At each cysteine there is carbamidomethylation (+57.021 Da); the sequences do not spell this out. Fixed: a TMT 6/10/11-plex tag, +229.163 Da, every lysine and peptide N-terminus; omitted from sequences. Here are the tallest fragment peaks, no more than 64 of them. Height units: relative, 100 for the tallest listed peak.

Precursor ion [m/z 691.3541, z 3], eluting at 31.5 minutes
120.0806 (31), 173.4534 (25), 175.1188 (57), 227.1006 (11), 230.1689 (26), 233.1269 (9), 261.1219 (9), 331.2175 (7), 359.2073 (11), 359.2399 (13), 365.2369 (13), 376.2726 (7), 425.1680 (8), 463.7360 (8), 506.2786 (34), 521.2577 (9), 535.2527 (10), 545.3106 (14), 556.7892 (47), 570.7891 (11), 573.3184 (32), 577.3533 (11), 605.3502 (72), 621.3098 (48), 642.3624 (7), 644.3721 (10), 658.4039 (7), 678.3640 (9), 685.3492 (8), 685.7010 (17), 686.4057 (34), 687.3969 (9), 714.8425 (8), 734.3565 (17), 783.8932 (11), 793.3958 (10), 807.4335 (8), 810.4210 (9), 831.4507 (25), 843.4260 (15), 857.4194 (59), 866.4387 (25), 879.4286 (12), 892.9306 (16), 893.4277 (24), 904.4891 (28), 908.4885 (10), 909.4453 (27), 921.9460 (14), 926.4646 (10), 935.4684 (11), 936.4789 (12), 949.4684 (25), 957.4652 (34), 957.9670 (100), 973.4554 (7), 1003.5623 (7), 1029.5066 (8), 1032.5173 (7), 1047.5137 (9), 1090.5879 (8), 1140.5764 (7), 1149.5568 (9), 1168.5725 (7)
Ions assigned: {"175.1188": "y1 +R", "359.2399": "y3 +AL", "545.3106": "y5 +GE", "644.3721": "y6 +V", "807.4335": "y7 +Y", "904.4891": "y8 +P", "1003.5623": "y9 +V", "1090.5879": "y10 +S", "621.3098": "y11++ +E(na)", "734.3565": "y13++ +PE", "783.8932": "y14++ +V", "857.4194": "y15++ +F", "359.2073": "b1 +E", "506.2786": "b2 +F", "605.3502": "b3 +V", "831.4507": "b5 +PE", "1168.5725": "b8 +E(na)SV", "331.2175": "a1", "577.3533": "a3", "1140.5764": "a8", "685.3492": "precursor-H2O+++", "227.1006": "int PE", "233.1269": "int PY-CO", "261.1219": "int PY", "120.0806": "imm(F)", "230.1689": "whole tag"}
Match: EFVPEESVPYVGEALR + a sodium ion in place of a proton (+21.982 Da) (site open)
Match confidence: high, 90%
Measured neutral mass: 2071.040 Da

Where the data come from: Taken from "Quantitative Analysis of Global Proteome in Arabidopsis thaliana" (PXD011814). Organism(s): Arabidopsis thaliana. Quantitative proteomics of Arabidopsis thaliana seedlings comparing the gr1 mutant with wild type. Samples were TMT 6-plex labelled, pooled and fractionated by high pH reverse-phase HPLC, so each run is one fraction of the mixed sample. Experimental condition: material: seedling. The protein sample was treated with trypsin for digestion. The peptide ions were fragmented by HCD; the mass spectrometer was Q Exactive.